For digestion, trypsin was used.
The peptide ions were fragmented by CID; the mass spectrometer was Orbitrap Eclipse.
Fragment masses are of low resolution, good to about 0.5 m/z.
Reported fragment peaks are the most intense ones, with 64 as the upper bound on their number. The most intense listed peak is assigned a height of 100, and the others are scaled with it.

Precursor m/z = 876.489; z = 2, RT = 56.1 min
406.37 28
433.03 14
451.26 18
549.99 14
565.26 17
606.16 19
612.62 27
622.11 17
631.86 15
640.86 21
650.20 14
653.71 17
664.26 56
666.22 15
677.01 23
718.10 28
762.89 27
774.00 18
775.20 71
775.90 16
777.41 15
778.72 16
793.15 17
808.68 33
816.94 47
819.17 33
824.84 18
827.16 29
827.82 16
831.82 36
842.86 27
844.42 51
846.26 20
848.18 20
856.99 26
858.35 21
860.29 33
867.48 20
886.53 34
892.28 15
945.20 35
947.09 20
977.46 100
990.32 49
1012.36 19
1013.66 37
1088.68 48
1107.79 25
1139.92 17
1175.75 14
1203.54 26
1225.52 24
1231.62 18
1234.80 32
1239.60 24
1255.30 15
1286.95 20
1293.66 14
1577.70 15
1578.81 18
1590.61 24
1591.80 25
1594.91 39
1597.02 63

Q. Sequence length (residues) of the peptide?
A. Its length is 10 residues.

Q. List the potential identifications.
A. [+304.2071]-DEDALEPQVK[+304.2071]
Confidence in the match: good, 95%

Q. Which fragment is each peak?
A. y1 451.26 | y4 775.20 | y7 1088.68 | y8 1203.54 | b3 664.26 | b6 977.46 | p-H2O++ 867.48

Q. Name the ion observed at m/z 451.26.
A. At m/z 451.26: y1, corresponding to the last residue (K), charge 1+.